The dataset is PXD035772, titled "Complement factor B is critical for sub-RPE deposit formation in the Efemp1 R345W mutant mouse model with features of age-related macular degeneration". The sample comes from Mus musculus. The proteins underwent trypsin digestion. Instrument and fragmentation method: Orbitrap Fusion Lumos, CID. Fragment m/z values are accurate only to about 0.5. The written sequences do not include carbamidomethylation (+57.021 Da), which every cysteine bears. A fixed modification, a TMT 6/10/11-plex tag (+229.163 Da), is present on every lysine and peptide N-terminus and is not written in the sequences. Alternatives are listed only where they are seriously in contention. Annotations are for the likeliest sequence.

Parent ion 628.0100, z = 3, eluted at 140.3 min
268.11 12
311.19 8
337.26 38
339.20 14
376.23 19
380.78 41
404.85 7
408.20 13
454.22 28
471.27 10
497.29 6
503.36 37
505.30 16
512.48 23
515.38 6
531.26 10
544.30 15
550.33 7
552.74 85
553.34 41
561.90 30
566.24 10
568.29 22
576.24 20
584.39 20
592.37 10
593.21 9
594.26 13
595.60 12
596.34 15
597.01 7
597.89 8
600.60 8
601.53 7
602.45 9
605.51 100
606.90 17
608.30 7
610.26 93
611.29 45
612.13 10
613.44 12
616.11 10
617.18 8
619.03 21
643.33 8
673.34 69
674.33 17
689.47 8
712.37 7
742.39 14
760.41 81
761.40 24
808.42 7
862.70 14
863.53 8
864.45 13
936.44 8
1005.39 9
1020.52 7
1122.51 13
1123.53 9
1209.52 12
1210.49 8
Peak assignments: 376.23 y1, 505.30 y2, 576.24 y3, 673.34 y4, 337.26 y4++, 760.41 y5, 380.78 y5++, 808.42 b5, 404.85 b5++, 936.44 b6, 512.48 b7++, 1122.51 b8, 561.90 b8++, 1209.52 b9, 605.51 b9++, 689.47 b11++, 742.39 y5-H2O, 503.36 b7-H2O++, 552.74 b8-H2O++, 596.34 b9-H2O++, 674.33 y4 isotope, 761.40 y5 isotope, 1123.53 b8 isotope, 1210.49 b9 isotope
Sequence: LSCFAQSVSPAEK 99%
Modifications: only the fixed ones | Monoisotopic mass: 1881.0072 Da | Precursor mass error: +0.5 ppm | Intensity explained: 54% | Bonds covered: 8 of 12 | From protein: Fascin (Fscn1, Q61553) | Location: 119-131 | Protein's organism: Mus musculus